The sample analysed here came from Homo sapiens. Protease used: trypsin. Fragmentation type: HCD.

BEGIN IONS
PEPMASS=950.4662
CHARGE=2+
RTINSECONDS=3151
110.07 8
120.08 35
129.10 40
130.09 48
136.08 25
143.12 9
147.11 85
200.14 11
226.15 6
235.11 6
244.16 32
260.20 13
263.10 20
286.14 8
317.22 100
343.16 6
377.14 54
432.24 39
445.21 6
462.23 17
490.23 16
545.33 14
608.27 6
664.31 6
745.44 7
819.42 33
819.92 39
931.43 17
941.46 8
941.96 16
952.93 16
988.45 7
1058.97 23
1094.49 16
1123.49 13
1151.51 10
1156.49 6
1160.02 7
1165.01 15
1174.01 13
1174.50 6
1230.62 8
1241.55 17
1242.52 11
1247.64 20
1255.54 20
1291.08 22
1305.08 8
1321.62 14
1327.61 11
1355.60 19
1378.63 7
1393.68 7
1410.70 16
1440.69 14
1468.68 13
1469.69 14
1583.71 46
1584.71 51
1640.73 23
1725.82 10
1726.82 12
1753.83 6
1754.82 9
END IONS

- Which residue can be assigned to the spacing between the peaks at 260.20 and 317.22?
  A difference of 57.02 is observed; it matches glycine (G), residue mass 57.02.

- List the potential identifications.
  FDNLYGC[Carbamidomethyl]RESLIDGIK
Probability correct: 0.99
Other contenders: -

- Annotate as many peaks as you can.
  F immonium (120.08) | y1-18 (129.10) | y1-17 (130.09) | Y immonium (136.08) | y1 (147.11) | a2 (235.11) | y2 (260.20) | b2 (263.10) | int(IDG) (286.14) | y3 (317.22) | int(DNL) (343.16) | b3 (377.14) | y4 (432.24) | a4 (462.23) | b4 (490.23) | y5 (545.33) | y7 (745.44) | y14^2 (819.42) | y14^2 iso1 (819.92) | precursor-18^2 (941.46) | precursor-17^2 (941.96) | y11-17 (1230.62) | b10 (1242.52) | y11 (1247.64) | a11 (1327.61) | b11 (1355.60) | y12-17 (1393.68) | y12 (1410.70) | a12 (1440.69) | b12 (1468.68) | b12 iso1 (1469.69) | b13 (1583.71) | b13 iso1 (1584.71) | b14 (1640.73) | a15 (1725.82) | a15 iso1 (1726.82) | b15 (1753.83) | b15 iso1 (1754.82)

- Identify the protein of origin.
  Adenosylhomocysteinase (AHCY, P23526), residues 189 to 204.

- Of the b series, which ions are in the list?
  b2, b3, b4, b10, b11, b12, b13, b14 and b15.